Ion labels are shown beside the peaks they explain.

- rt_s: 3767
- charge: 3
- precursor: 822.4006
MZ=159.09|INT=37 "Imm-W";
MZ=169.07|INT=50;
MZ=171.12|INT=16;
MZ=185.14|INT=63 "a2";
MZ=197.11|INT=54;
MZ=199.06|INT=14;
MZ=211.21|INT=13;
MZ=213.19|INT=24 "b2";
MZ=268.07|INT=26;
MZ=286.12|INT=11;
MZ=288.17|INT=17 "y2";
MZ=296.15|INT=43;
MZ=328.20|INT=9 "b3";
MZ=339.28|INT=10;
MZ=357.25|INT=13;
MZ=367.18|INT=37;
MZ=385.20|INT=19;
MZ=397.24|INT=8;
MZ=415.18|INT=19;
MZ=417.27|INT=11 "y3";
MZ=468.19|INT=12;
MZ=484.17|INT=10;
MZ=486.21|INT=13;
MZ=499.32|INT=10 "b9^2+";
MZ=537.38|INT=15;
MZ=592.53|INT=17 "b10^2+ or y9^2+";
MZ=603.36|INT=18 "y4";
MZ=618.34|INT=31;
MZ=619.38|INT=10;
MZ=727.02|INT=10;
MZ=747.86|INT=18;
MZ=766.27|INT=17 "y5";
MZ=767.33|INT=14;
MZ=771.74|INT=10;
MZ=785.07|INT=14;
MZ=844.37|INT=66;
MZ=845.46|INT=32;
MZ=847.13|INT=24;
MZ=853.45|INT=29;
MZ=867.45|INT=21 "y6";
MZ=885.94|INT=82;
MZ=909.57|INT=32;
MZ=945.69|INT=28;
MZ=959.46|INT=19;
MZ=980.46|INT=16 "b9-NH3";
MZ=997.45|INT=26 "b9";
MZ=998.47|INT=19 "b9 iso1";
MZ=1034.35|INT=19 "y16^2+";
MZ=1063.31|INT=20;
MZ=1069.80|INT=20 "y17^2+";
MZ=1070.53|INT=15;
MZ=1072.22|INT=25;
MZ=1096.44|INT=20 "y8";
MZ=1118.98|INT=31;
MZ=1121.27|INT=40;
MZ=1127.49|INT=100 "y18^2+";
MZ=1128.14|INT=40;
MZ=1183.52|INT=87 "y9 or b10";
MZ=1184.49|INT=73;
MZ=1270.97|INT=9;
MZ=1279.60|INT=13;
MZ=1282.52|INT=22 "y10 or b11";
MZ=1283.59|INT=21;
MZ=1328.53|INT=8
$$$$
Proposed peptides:
  VIDANQREAWVSNDTYWELR 0.99
Calculated mass: 2464.1771 Da; Error: +1.1 ppm; Backbone bonds with an ion: 10 of 19; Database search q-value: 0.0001; Source protein: Oxysterol-binding protein-related protein 6 (Osbpl6, Q8BXR9); Protein positions: 926-945; Taxon: Mus musculus; Precursor neutral mass: 2464.180 Da

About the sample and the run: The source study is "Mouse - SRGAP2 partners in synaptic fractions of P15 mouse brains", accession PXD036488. The sample was obtained from Mus musculus. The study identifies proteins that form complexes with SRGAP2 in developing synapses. Experimental condition: strain: Swiss; material: brain synaptic membrane fraction; time: postnatal day 15; extract: co-immunoprecipitation, on-bead tryptic digest. Peptides were generated by digestion with trypsin. The instrument in this experiment was Orbitrap Fusion; ions were fragmented by HCD. Fragments were measured at unit resolution, so match them within 0.5 m/z.